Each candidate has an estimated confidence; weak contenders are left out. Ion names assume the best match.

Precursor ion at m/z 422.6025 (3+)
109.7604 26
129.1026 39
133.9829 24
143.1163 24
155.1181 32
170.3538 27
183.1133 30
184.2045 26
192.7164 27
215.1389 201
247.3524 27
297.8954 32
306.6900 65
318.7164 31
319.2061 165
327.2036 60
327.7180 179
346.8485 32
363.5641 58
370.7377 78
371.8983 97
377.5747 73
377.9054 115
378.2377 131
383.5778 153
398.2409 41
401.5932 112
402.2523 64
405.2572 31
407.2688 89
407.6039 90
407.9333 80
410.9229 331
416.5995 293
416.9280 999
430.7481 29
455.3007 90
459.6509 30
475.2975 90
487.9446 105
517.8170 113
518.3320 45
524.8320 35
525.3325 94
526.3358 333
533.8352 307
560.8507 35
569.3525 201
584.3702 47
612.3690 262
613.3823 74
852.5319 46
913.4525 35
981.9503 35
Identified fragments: 215.1389 y2, 612.3690 y6, 306.6900 y6^2, 370.7377 y7^2, 533.8352 y10^2, 569.3525 y11^2, 398.2409 b4, 526.3358 b5, 327.7180 b6^2, 524.8320 y10-18^2, 183.1133 b2-17, 318.7164 b6-18^2, 319.2061 b6-17^2, 517.8170 b10-17^2, 416.5995 p-18^3, 416.9280 p-17^3, 327.2036 int(PTK), 455.3007 int(PTKK)
Peptide: KAPTKKPKATPV - 99%
PTMs: none
Precursor mass error: -0.8 ppm
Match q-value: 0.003
Taxon: Homo sapiens
Residues the ladder does not order: P3-T4, P7-T10, P11-V12

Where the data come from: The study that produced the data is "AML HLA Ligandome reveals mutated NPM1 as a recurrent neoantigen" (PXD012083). Species of origin: Homo sapiens. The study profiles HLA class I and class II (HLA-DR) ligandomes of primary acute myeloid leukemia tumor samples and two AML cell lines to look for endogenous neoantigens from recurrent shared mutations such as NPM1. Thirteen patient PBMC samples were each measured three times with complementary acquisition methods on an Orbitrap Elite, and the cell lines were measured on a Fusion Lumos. Sample conditions: material: peripheral blood mononuclear cells; clinical group: acute myeloid leukemia; extract: HLA-bound peptides (immunoprecipitation). The peptides were measured without protease digestion. Fragmentation = CID.